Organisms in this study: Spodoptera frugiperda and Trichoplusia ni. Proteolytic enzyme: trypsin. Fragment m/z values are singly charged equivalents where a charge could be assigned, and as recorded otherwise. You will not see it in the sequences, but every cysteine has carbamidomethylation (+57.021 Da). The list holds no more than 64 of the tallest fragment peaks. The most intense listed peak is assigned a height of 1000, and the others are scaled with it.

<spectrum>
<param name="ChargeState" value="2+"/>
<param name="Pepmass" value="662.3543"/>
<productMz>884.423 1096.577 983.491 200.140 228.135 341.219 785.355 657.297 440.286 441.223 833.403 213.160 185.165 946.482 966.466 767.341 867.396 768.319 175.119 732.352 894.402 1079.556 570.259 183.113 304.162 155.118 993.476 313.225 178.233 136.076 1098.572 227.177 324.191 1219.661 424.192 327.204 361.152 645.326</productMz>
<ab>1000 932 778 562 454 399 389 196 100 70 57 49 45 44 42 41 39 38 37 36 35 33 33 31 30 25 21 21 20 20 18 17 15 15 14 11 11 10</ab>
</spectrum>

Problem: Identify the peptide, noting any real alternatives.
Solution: NILVVQSEHER (firm)

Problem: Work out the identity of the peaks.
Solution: y1 = 175.12, internal-LV-CO = 185.17, a2 = 200.14, internal-LV = 213.16, internal-IL = 227.18, b2 = 228.14, y2 = 304.16, a3 = 313.23, b3-NH3 = 324.19, internal-VVQ = 327.20, b3 = 341.22, y3-NH3 = 424.19, b4 = 440.29, y3 = 441.22, y4 = 570.26, y5 = 657.30, y6-H2O = 767.34, y6 = 785.36, y7-NH3 = 867.40, y7 = 884.42, y8-NH3 = 966.47, y8 = 983.49, y9-NH3 = 1079.56, y9 = 1096.58

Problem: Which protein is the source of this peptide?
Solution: Phosphatase and actin regulator 4B isoform X1 (LOC118267153, A0A9R0D1N1, Spodoptera frugiperda), residues 479 to 489 (not unique: other genes encoding it, 2).